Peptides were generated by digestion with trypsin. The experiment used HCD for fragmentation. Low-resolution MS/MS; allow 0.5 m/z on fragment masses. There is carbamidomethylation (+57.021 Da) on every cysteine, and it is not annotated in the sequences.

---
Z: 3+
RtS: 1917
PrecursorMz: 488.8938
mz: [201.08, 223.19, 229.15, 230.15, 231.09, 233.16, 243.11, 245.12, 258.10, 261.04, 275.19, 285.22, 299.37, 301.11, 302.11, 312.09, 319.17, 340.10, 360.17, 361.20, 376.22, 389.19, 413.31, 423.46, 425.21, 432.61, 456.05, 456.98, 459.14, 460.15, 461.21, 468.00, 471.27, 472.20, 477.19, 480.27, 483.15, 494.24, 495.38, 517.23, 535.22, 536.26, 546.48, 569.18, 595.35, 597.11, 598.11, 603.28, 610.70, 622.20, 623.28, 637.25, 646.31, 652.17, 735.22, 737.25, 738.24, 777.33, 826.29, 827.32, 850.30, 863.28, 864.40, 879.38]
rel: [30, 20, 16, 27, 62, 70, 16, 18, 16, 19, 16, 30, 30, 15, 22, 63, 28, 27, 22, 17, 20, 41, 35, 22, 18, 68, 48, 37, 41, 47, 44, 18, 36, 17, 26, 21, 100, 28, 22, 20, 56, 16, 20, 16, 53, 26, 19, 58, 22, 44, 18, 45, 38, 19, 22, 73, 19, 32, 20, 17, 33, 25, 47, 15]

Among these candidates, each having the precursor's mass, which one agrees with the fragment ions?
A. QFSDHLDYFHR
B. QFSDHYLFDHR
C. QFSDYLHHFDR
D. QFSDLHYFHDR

A, peptide QFSDHLDYFHR. b and y ions that find a matching peak: 8 for A, 5 for B, 2 for C and 3 for D.

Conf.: 99%
Annotation:
  312.09 y2
  459.14 y3
  230.15 y3^2
  622.20 y4
  737.25 y5
  850.30 y6
  494.24 y7^2
  595.35 y9^2
  597.11 b5-18
  483.15 precursor-18^3
  623.28 y4 13C
  738.24 y5 13C